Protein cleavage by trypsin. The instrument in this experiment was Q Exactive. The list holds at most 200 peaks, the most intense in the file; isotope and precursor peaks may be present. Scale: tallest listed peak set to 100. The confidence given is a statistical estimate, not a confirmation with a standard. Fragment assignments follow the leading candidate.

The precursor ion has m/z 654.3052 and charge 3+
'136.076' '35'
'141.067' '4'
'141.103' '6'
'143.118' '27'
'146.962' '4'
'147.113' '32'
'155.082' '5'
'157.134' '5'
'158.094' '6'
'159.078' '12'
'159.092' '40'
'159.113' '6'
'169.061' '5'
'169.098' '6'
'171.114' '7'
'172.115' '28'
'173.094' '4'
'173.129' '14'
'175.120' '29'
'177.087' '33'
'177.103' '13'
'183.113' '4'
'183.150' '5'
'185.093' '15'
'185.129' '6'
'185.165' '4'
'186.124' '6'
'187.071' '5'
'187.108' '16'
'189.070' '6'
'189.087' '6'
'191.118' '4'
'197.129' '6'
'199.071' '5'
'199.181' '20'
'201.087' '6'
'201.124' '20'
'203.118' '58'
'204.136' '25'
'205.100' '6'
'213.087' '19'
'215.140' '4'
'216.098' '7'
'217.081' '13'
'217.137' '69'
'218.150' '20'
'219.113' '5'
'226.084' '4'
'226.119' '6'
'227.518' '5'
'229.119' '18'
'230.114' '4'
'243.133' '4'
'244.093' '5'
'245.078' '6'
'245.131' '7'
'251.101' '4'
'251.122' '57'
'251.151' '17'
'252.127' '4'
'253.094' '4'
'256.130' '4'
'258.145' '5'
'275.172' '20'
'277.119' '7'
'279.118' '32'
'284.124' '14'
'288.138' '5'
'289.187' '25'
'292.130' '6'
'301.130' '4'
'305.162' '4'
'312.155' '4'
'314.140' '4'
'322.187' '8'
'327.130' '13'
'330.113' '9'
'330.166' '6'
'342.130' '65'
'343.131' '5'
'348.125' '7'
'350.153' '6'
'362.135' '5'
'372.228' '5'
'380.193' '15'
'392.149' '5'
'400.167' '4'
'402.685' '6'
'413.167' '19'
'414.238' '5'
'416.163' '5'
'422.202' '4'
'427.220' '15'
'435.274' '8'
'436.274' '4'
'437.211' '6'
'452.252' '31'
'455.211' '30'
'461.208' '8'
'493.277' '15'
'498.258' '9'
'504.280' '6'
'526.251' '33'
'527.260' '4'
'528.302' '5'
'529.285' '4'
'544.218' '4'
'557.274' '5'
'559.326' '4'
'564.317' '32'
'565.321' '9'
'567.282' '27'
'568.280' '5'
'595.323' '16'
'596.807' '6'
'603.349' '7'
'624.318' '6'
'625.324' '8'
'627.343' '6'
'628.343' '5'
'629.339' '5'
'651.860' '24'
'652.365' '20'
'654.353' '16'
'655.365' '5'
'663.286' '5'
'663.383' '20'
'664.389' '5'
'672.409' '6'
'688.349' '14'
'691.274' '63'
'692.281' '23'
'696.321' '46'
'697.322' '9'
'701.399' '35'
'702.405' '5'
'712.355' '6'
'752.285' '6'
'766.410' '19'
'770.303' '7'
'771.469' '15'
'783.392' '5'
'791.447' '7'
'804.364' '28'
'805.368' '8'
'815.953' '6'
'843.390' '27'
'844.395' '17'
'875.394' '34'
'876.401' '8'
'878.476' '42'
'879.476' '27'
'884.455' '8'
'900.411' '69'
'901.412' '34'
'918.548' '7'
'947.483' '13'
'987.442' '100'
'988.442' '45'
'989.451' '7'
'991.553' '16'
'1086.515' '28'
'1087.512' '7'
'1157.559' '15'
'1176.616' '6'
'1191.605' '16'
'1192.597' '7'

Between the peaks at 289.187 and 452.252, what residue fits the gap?
The gap amounts to 163.065; the matching residue is tyrosine (Y) at residue mass 163.063.

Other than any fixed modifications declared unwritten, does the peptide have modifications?
None to report.

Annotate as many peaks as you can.
- 147.113: y1
- 218.150: y2
- 289.187: y3
- 452.252: y4
- 567.282: y5
- 696.321: y6
- 843.390: y7
- 422.202: y7++
- 900.411: y8
- 987.442: y9
- 1086.515: y10
- 1157.559: y11
- 279.118: b2
- 350.153: b3
- 691.274: b6
- 804.364: b7
- 875.394: b8
- 201.124: y2-NH3
- 544.218: b5-H2O
- 251.122: a2
- 663.286: a6
- 258.145: int AVS
- 284.124: int APD
- 292.130: int SGF
- 342.130: int PDE
- 392.149: int FED
- 413.167: int APDE
- 455.211: int PDEI
- 526.251: int PDEIA
- 625.324: int PDEIAV
- 136.076: immonium Y
- 252.127: a2 isotope
- 343.131: int PDE isotope
- 527.260: int PDEIA isotope
- 692.281: b6 isotope
- 697.322: y6 isotope
- 805.368: b7 isotope
- 844.395: y7 isotope
- 876.401: b8 isotope
- 901.412: y8 isotope
- 988.442: y9 isotope
- 989.451: y9 2nd isotope
- 1087.512: y10 isotope

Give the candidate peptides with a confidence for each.
FMAPDEIAVSGFEDYAAK
Confidence in the match: very high, 99%
Could also be: n/a

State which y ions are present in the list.
y1, y2, y3, y4, y5, y6, y7, y8, y9, y10 and y11.

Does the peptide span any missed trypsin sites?
No site was missed.